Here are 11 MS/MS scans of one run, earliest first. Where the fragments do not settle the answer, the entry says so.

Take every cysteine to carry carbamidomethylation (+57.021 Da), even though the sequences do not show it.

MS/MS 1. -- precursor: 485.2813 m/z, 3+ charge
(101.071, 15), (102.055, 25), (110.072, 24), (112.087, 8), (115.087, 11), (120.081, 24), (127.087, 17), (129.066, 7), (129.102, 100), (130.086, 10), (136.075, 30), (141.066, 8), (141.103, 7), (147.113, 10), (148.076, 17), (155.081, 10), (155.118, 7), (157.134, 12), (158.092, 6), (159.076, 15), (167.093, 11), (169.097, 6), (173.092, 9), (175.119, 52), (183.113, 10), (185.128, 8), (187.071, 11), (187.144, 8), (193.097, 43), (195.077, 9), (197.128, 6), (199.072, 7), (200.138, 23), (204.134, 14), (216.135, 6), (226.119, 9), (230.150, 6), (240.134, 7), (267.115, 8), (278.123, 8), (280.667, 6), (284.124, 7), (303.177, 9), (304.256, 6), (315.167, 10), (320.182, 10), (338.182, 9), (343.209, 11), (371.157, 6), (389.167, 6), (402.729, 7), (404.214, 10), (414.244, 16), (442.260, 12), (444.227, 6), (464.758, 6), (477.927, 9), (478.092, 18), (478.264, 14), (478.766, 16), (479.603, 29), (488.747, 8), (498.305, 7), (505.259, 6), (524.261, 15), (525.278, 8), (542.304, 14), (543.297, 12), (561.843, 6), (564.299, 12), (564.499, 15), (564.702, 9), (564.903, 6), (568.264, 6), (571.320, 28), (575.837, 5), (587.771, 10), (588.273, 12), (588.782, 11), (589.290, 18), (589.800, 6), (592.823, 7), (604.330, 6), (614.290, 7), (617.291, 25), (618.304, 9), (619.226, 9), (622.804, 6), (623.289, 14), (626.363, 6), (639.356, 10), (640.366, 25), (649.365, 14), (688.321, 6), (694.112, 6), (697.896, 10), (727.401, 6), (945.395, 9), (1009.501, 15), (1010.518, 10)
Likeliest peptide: RLVEAASRPAVER
Assignment confidence: firm
Could also be: none found
Mass error: +4.1 ppm | Observed mass: 1452.822 Da
Assignments:
| m/z | ion |
|---|---|
| 175.119 | y1 |
| 571.320 | y5 |
| 478.766 | y9^2 |
| 543.297 | y10^2 |
| 592.823 | y11^2 |
| 649.365 | y12^2 |
| 498.305 | b4 |
| 727.401 | b7 |
| 442.260 | b8^2 |
| 575.837 | b11^2 |
| 158.092 | y1-NH3 |
| 127.087 | b2-NH3^2 |
| 479.603 | p-NH3^3 |
| 102.055 | E immonium |
| 112.087 | R-NH3 immonium |
Further peaks fit a co-eluting peptide: NLSKPGESPQAPAR/3 at m/z 484.59, with b3 315.167, y3 343.209, y4 414.244, y5 542.304, y6 639.356, y10 1009.501

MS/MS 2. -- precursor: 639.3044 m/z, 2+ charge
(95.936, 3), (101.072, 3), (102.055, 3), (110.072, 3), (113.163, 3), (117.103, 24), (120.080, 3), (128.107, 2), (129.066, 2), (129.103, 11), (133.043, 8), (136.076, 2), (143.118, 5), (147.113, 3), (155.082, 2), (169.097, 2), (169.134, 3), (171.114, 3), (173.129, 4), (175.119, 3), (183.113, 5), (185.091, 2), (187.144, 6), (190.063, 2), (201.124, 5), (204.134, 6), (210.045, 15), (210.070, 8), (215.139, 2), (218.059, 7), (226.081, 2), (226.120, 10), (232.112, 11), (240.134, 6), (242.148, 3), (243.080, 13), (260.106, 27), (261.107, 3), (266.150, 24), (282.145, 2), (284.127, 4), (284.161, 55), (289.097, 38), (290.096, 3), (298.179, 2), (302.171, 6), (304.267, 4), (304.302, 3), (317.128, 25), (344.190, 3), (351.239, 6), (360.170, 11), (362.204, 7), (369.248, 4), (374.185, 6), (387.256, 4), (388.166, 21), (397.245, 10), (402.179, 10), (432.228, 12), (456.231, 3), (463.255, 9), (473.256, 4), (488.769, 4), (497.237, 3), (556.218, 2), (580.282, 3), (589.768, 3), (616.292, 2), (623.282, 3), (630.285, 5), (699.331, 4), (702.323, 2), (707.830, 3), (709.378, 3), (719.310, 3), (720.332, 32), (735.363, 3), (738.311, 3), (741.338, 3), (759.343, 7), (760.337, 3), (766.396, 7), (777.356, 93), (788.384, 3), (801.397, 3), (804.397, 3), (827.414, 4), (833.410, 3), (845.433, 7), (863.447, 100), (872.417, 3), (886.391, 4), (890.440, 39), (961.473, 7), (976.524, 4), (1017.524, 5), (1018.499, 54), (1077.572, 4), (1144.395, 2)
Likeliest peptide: VCGAIGPCTGTGK
Assignment confidence: firm
Could also be: none found
Mass error: +3.0 ppm | Observed mass: 1276.594 Da
Assignments:
| m/z | ion |
|---|---|
| 147.113 | y1 |
| 204.134 | y2 |
| 362.204 | y4 |
| 463.255 | y5 |
| 623.282 | y6 |
| 720.332 | y7 |
| 777.356 | y8 |
| 890.440 | y9 |
| 961.473 | y10 |
| 1018.499 | y11 |
| 589.768 | y12^2 |
| 260.106 | b2 |
| 317.128 | b3 |
| 388.166 | b4 |
| 129.103 | y1-H2O |
| 344.190 | y4-H2O |
| 702.323 | y7-H2O |
| 759.343 | y8-H2O |
| 760.337 | y8-NH3 |
| 232.112 | a2 |
| 360.170 | a4 |
| 242.148 | GAI internal |
| 289.097 | CGA internal |
| 402.179 | CGAI internal |
| 133.043 | C(cam) immonium |
Further peaks fit a co-eluting peptide: VTTIPGGTTTTTK/2 at m/z 639.35, with b2 201.124, b3 302.171, y7 709.378, y8 766.396, y9 863.447, y11 1077.572

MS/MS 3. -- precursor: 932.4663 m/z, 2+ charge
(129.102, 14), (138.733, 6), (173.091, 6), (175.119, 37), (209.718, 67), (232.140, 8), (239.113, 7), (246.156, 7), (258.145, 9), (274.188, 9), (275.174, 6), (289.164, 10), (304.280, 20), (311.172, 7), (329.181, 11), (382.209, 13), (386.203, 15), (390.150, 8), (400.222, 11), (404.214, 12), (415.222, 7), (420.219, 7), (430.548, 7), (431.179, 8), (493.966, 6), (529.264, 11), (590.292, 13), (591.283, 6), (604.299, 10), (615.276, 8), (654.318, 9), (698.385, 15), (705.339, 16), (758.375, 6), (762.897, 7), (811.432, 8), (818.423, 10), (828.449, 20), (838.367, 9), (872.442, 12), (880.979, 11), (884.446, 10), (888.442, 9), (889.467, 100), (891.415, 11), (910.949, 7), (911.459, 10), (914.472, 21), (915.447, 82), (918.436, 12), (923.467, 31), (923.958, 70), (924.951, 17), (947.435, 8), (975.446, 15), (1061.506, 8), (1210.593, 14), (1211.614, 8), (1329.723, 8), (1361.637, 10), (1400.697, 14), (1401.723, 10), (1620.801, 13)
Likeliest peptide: RSPSPESAYPATSSASLR
Assignment confidence: tentative
Could also be: none found
Observed mass: 1862.918 Da
Assignments:
| m/z | ion |
|---|---|
| 175.119 | y1 |
| 889.467 | y9 |
| 1210.593 | y12 |
| 1620.801 | y16 |
| 654.318 | b6 |
| 975.446 | b9 |
| 872.442 | y9-NH3 |
| 923.467 | p-H2O^2 |
| 923.958 | p-NH3^2 |

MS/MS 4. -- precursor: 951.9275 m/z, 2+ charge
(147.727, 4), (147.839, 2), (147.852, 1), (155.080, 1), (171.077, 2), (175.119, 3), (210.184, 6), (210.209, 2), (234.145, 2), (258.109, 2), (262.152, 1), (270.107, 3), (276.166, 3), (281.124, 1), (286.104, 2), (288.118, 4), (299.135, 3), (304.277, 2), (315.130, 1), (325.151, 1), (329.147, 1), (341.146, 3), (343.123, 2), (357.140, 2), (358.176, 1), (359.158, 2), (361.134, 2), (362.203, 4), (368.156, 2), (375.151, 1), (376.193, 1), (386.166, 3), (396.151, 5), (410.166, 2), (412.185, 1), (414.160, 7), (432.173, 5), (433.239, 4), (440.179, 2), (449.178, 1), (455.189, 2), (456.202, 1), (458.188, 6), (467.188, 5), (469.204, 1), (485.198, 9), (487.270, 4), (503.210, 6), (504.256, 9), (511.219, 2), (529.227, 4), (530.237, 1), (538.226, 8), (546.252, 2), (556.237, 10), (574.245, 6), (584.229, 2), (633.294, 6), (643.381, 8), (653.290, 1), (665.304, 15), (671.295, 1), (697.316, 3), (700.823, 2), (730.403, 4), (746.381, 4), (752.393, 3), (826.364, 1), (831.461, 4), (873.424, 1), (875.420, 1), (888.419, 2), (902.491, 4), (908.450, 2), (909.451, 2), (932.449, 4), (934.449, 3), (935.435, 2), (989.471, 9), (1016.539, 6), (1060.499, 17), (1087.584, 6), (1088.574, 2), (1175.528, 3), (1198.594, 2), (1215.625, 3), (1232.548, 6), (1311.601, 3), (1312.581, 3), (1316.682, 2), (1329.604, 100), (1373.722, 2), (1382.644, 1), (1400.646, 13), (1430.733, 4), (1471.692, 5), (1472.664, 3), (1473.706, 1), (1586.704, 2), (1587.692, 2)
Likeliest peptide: AGSTDAAPGDAGGEIEGANSR
Assignment confidence: firm
Could also be: none found
Mass error: +2.8 ppm | Observed mass: 1901.840 Da
Assignments:
| m/z | ion |
|---|---|
| 175.119 | y1 |
| 262.152 | y2 |
| 376.193 | y3 |
| 504.256 | y5 |
| 633.294 | y6 |
| 746.381 | y7 |
| 875.420 | y8 |
| 932.449 | y9 |
| 989.471 | y10 |
| 1060.499 | y11 |
| 1175.528 | y12 |
| 1232.548 | y13 |
| 1329.604 | y14 |
| 665.304 | y14^2 |
| 1400.646 | y15 |
| 700.823 | y15^2 |
| 1471.692 | y16 |
| 1586.704 | y17 |
| 432.173 | b5 |
| 503.210 | b6 |
| 574.245 | b7 |
| 671.295 | b8 |
| 1311.601 | y14-H2O |
| 1312.581 | y14-NH3 |
| 1382.644 | y15-H2O |
| 299.135 | b4-H2O |
| 414.160 | b5-H2O |
| 485.198 | b6-H2O |
| 556.237 | b7-H2O |
| 653.290 | b8-H2O |
| 546.252 | a7 |
| 155.080 | PG internal |
| 258.109 | DAA internal |
| 270.107 | PGD internal |
| 288.118 | TDA internal |
| 315.130 | AGGE internal |
| 341.146 | APGD internal |
| 359.158 | TDAA internal |
| 361.134 | GSTD internal |
| 375.151 | STDA internal |
| 455.189 | PGDAGG internal |

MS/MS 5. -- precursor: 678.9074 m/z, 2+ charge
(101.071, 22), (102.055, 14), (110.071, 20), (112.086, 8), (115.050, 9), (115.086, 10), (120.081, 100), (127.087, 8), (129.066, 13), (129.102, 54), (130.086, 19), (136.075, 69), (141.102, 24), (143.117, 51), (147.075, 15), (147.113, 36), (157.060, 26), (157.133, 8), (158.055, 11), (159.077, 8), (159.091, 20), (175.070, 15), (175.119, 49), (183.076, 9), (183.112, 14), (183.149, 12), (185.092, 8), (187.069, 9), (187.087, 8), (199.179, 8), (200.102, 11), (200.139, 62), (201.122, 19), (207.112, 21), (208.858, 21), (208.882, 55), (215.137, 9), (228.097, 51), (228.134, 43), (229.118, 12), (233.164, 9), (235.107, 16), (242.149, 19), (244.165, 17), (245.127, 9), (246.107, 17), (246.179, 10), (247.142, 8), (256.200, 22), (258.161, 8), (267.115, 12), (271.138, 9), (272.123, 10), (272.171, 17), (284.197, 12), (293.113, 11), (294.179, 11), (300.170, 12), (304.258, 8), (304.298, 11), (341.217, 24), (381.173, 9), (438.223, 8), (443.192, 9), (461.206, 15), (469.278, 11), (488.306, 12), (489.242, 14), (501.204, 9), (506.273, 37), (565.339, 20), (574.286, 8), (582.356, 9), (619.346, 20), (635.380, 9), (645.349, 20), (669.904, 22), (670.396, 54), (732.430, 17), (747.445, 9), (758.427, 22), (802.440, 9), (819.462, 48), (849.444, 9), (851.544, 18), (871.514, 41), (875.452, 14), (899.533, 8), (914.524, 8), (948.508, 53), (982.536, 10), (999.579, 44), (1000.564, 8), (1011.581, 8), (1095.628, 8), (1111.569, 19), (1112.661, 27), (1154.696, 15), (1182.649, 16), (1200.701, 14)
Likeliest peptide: NLLQLLRPFSR
Assignment confidence: firm
Could also be: none found
Mass error: -2.6 ppm | Observed mass: 1355.800 Da
Assignments:
| m/z | ion |
|---|---|
| 175.119 | y1 |
| 506.273 | y4 |
| 565.339 | y9^2 |
| 228.134 | b2 |
| 341.217 | b3 |
| 469.278 | b4 |
| 582.356 | b5 |
| 851.544 | b7 |
| 245.127 | y2-NH3 |
| 489.242 | y4-NH3 |
| 645.349 | y5-NH3 |
| 758.427 | y6-NH3 |
| 871.514 | y7-NH3 |
| 999.579 | y8-NH3 |
| 1112.661 | y9-NH3 |
| 200.139 | a2 |
| 669.904 | p-H2O^2 |
| 670.396 | p-NH3^2 |
| 101.071 | Q immonium |
| 112.086 | R-NH3 immonium |
| 120.081 | F immonium |

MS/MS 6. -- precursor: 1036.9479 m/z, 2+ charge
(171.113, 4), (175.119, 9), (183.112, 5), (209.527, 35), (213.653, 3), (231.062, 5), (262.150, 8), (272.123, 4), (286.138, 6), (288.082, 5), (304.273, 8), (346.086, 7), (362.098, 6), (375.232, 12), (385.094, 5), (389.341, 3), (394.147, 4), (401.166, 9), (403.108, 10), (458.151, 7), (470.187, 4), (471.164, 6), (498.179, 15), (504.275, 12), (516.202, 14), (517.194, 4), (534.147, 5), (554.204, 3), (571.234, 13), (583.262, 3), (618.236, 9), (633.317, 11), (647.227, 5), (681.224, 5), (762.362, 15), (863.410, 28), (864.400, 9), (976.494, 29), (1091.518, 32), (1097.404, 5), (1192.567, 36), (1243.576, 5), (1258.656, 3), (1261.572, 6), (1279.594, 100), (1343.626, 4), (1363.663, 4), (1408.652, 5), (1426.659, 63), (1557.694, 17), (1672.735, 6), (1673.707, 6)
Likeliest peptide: LGDDDMFSTDLTEEELSR
Assignment confidence: firm
Could also be: none found
Mass error: -3.8 ppm | Observed mass: 2071.881 Da
Assignments:
| m/z | ion |
|---|---|
| 175.119 | y1 |
| 262.150 | y2 |
| 375.232 | y3 |
| 504.275 | y4 |
| 633.317 | y5 |
| 762.362 | y6 |
| 863.410 | y7 |
| 976.494 | y8 |
| 1091.518 | y9 |
| 1192.567 | y10 |
| 1279.594 | y11 |
| 1426.659 | y12 |
| 1557.694 | y13 |
| 1672.735 | y14 |
| 171.113 | b2 |
| 286.138 | b3 |
| 401.166 | b4 |
| 516.202 | b5 |
| 647.227 | b6 |
| 1097.404 | b10 |
| 1261.572 | y11-H2O |
| 1408.652 | y12-H2O |
| 498.179 | b5-H2O |
| 231.062 | DD internal |
| 288.082 | GDD internal |
| 346.086 | DDD internal |
| 362.098 | DDM internal |
| 403.108 | GDDD internal |

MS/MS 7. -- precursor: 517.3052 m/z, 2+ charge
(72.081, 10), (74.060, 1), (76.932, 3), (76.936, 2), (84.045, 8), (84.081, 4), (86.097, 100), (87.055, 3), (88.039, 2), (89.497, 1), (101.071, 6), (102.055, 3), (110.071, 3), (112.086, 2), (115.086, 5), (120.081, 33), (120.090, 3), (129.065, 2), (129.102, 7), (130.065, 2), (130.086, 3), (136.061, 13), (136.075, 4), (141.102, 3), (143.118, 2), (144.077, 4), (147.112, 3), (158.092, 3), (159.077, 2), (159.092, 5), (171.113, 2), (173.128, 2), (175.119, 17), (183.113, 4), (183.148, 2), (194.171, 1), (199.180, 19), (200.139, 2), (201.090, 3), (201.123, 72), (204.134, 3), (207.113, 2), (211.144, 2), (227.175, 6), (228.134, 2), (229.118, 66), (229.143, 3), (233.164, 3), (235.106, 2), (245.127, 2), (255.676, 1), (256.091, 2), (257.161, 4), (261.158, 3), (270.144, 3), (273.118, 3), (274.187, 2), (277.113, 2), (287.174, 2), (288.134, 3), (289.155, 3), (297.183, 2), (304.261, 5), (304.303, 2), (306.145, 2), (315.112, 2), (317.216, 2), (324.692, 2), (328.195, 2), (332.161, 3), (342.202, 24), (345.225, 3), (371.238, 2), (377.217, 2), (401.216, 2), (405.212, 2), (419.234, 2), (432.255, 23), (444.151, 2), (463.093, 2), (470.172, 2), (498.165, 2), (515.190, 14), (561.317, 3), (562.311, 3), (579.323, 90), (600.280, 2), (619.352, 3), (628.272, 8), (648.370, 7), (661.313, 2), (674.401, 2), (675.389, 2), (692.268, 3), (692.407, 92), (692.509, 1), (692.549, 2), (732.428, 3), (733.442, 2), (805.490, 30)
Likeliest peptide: DLIIFSAVR
Assignment confidence: firm
Could also be: none found
Mass error: -0.9 ppm | Observed mass: 1032.596 Da
Assignments:
| m/z | ion |
|---|---|
| 175.119 | y1 |
| 274.187 | y2 |
| 345.225 | y3 |
| 432.255 | y4 |
| 579.323 | y5 |
| 692.407 | y6 |
| 805.490 | y7 |
| 229.118 | b2 |
| 342.202 | b3 |
| 158.092 | y1-NH3 |
| 257.161 | y2-NH3 |
| 328.195 | y3-NH3 |
| 561.317 | y5-H2O |
| 674.401 | y6-H2O |
| 88.039 | a1 |
| 201.123 | a2 |
| 143.118 | AV-CO internal |
| 159.077 | SA internal |
| 171.113 | AV internal |
| 199.180 | LI-CO internal |
| 207.113 | FS-CO internal |
| 227.175 | LI internal |
| 233.164 | IF-CO internal |
| 235.106 | FS internal |
| 261.158 | IF internal |
| 288.134 | FSA-H2O internal |
| 306.145 | FSA internal |
| 405.212 | FSAV internal |
| 72.081 | V immonium |
| 86.097 | L/I immonium |
| 112.086 | R-NH3 immonium |
| 120.081 | F immonium |

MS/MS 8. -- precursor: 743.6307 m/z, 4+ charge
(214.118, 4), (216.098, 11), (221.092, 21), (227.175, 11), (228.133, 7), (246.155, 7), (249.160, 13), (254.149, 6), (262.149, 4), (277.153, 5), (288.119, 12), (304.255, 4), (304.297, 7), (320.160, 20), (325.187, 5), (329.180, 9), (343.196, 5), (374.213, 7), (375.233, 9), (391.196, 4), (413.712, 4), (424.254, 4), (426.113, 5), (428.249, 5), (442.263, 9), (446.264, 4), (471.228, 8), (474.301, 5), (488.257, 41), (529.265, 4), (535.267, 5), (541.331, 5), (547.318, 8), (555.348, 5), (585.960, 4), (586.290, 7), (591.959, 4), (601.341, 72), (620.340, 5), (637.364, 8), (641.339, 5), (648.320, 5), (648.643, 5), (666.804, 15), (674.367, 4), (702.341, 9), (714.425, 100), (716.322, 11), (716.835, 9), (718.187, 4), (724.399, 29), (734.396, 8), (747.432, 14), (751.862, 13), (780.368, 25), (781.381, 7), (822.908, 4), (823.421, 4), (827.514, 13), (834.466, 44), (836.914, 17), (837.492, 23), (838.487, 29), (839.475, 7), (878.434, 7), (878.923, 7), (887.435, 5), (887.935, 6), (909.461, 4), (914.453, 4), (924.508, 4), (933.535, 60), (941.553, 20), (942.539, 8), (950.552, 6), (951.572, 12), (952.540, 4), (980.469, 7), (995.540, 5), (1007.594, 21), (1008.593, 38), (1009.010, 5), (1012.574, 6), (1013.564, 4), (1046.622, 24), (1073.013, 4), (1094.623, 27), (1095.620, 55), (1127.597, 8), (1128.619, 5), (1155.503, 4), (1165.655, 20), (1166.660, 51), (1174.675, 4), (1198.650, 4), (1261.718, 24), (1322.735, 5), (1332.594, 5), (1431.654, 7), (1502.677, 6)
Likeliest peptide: IYKVDDHVMCAVAGLTADANILINQAR
Assignment confidence: firm
Could also be: none found
Mass error: -4.0 ppm | Observed mass: 2970.494 Da
Assignments:
| m/z | ion |
|---|---|
| 246.155 | y2 |
| 374.213 | y3 |
| 488.257 | y4 |
| 601.341 | y5 |
| 714.425 | y6 |
| 827.514 | y7 |
| 941.553 | y8 |
| 1012.574 | y9 |
| 1127.597 | y10 |
| 1198.650 | y11 |
| 277.153 | b2 |
| 1332.594 | b11 |
| 666.804 | b11^2 |
| 1431.654 | b12 |
| 751.862 | b13^2 |
| 780.368 | b14^2 |
| 836.914 | b15^2 |
| 887.435 | b16^2 |
| 591.959 | b16^3 |
| 980.469 | b18^2 |
| 1073.013 | b20^2 |
| 909.461 | b25^3 |
| 471.228 | y4-NH3 |
| 924.508 | y8-NH3 |
| 641.339 | y12-H2O^2 |
| 878.434 | b16-H2O^2 |
| 878.923 | b16-NH3^2 |
| 914.453 | b17-NH3^2 |
| 249.160 | a2 |
| 228.133 | VAG internal |
| 288.119 | TAD internal |
| 343.196 | KVD internal |
| 887.935 | b16^2+i |

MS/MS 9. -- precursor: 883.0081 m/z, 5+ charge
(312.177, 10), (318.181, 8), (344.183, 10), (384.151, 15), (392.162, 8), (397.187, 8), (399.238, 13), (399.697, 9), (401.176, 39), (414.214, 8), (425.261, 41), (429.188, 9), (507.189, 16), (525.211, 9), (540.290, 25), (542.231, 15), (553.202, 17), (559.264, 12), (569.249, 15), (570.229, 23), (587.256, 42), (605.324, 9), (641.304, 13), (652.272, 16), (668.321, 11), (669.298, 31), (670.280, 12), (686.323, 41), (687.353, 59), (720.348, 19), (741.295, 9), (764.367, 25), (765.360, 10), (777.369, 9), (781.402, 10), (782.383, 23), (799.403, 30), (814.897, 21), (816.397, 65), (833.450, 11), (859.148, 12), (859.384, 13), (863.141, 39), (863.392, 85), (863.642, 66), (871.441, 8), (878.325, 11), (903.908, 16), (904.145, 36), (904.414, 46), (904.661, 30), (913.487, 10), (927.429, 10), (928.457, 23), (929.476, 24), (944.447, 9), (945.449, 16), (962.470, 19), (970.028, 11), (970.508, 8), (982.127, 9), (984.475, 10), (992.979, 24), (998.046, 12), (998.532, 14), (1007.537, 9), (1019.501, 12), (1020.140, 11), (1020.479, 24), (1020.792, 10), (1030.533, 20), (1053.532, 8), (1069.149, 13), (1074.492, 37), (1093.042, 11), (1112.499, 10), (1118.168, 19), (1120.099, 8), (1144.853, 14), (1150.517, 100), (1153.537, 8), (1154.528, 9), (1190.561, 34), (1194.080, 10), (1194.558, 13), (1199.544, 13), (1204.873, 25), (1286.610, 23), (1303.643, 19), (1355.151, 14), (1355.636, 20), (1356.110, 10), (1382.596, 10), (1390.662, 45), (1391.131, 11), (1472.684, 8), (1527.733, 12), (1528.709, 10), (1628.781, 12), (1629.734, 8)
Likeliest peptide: TGNQWVIYPMYDYAHGQSDSIENITHSICTLEFDLHR
Assignment confidence: firm
Could also be: none found
Mass error: -1.6 ppm | Observed mass: 4410.004 Da
Assignments:
| m/z | ion |
|---|---|
| 312.177 | y2 |
| 425.261 | y3 |
| 540.290 | y4 |
| 687.353 | y5 |
| 344.183 | y5^2 |
| 816.397 | y6 |
| 929.476 | y7 |
| 1030.533 | y8 |
| 1303.643 | y10 |
| 1390.662 | y11 |
| 1527.733 | y12 |
| 764.367 | y12^2 |
| 1628.781 | y13 |
| 814.897 | y13^2 |
| 871.441 | y14^2 |
| 928.457 | y15^2 |
| 992.979 | y16^2 |
| 1093.042 | y18^2 |
| 1194.080 | y20^2 |
| 1286.610 | y22^2 |
| 1355.151 | y23^2 |
| 927.429 | y24^3 |
| 1020.140 | y26^3 |
| 1118.168 | y28^3 |
| 1150.517 | y29^3 |
| 1204.873 | y30^3 |
| 401.176 | b4 |
| 587.256 | b5 |
| 686.323 | b6 |
| 799.403 | b7 |
| 962.470 | b8 |
| 1190.561 | b10 |
| 1074.492 | b28^3 |
| 399.697 | y6-H2O^2 |
| 984.475 | y16-NH3^2 |
| 384.151 | b4-NH3 |
| 569.249 | b5-H2O |
| 570.229 | b5-NH3 |
| 668.321 | b6-H2O |
| 669.298 | b6-NH3 |
| 781.402 | b7-H2O |
| 782.383 | b7-NH3 |
| 945.449 | b8-NH3 |
| 559.264 | a5 |
| 392.162 | YPM internal |
| 399.238 | WVI internal |
| 414.214 | QWV internal |
| 429.188 | NQW internal |
| 507.189 | PMYD internal |
| 1020.479 | y26^3+i |

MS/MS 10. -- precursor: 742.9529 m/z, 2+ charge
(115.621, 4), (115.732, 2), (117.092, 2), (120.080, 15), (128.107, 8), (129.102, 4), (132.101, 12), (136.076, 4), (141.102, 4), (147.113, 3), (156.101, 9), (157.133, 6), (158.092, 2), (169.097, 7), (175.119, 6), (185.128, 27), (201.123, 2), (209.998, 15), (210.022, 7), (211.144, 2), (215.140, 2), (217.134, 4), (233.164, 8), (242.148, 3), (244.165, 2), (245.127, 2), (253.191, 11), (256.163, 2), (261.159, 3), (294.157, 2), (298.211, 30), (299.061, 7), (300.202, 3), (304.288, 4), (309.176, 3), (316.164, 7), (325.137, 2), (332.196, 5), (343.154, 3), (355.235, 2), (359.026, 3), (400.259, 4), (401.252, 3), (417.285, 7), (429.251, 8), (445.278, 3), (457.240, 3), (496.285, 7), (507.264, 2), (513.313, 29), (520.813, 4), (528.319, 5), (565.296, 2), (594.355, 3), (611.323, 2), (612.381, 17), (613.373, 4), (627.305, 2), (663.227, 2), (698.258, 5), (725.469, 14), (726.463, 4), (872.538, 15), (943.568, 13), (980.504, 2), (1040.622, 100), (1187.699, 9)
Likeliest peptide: LALFPAFLVPLQR
Assignment confidence: firm
Could also be: none found
Mass error: -0.2 ppm | Observed mass: 1483.891 Da
Assignments:
| m/z | ion |
|---|---|
| 175.119 | y1 |
| 513.313 | y4 |
| 612.381 | y5 |
| 725.469 | y6 |
| 872.538 | y7 |
| 943.568 | y8 |
| 1040.622 | y9 |
| 520.813 | y9^2 |
| 1187.699 | y10 |
| 594.355 | y10^2 |
| 185.128 | b2 |
| 298.211 | b3 |
| 445.278 | b4 |
| 613.373 | b6 |
| 158.092 | y1-NH3 |
| 496.285 | y4-NH3 |
| 157.133 | a2 |
| 417.285 | a4 |
| 141.102 | PA-CO internal |
| 169.097 | PA internal |
| 211.144 | PL internal |
| 217.134 | FP-CO internal |
| 233.164 | LF-CO internal |
| 242.148 | LQ internal |
| 245.127 | FP internal |
| 261.159 | LF internal |
| 316.164 | FPA internal |
| 332.196 | ALF internal |
| 429.251 | ALFP internal |
| 528.319 | PAFLV internal |
| 120.080 | F immonium |

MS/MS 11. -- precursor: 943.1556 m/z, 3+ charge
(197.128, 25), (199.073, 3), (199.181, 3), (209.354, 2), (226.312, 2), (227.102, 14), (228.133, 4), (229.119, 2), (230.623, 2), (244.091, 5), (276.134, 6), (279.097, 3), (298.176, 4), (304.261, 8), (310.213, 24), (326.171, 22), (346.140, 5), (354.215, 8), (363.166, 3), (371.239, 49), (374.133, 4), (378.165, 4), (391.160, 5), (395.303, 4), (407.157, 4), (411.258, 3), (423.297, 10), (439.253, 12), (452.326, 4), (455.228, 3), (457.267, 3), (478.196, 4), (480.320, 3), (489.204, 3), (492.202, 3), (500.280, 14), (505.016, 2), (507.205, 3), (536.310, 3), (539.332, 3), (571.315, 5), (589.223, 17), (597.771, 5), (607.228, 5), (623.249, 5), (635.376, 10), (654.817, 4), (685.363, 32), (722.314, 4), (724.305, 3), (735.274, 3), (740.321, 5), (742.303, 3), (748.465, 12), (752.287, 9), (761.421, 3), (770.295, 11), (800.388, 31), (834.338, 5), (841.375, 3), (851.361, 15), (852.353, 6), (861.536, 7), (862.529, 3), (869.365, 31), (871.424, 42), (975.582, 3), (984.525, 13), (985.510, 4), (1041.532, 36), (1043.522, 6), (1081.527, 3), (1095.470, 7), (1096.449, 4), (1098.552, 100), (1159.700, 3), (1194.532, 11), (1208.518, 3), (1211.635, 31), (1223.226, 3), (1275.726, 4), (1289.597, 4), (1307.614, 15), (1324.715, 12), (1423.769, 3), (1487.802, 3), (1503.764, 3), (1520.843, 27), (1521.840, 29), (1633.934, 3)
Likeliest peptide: ESFQDYVPEVLPVLLGGLADNAEPVR
Assignment confidence: firm
Could also be: none found
Mass error: +0.4 ppm | Observed mass: 2826.445 Da
Assignments:
| m/z | ion |
|---|---|
| 371.239 | y3 |
| 500.280 | y4 |
| 571.315 | y5 |
| 685.363 | y6 |
| 800.388 | y7 |
| 871.424 | y8 |
| 984.525 | y9 |
| 1041.532 | y10 |
| 1098.552 | y11 |
| 1211.635 | y12 |
| 1324.715 | y13 |
| 1423.769 | y14 |
| 1520.843 | y15 |
| 1633.934 | y16 |
| 492.202 | b4 |
| 607.228 | b5 |
| 770.295 | b6 |
| 869.365 | b7 |
| 1095.470 | b9 |
| 1194.532 | b10 |
| 1307.614 | b11 |
| 354.215 | y3-NH3 |
| 1081.527 | y11-NH3 |
| 199.073 | b2-H2O |
| 346.140 | b3-H2O |
| 589.223 | b5-H2O |
| 752.287 | b6-H2O |
| 851.361 | b7-H2O |
| 852.353 | b7-NH3 |
| 1289.597 | b11-H2O |
| 742.303 | a6 |
| 841.375 | a7 |
| 197.128 | VP internal |
| 227.102 | PE internal |
| 228.133 | LGG internal |
| 229.119 | EV internal |
| 244.091 | QD internal |
| 276.134 | FQ internal |
| 279.097 | DY internal |
| 310.213 | VLP internal |
| 326.171 | VPE internal |
| 363.166 | SFQ internal |
| 378.165 | DYV internal |
| 391.160 | FQD internal |
| 407.157 | QDY internal |
| 423.297 | LPVL internal |
| 439.253 | PEVL internal |
| 478.196 | SFQD internal |
| 480.320 | PVLLG internal |
| 536.310 | PEVLP internal |
| 635.376 | PEVLPV internal |
| 1521.840 | y15+i |

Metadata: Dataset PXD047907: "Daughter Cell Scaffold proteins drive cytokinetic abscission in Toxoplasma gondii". Material from Toxoplasma gondii GT1 was analysed. Tachyzoite lysates immunoprecipitated with anti-HA (Protein A beads); inputs urea/trypsin digested, IPs digested with iST kit (Trypsin/LysC); nanoLC C18 90 min gradient on Q Exactive HF, DDA top20 HCD. Sample details: material: tachyzoites. Cleaved with trypsin.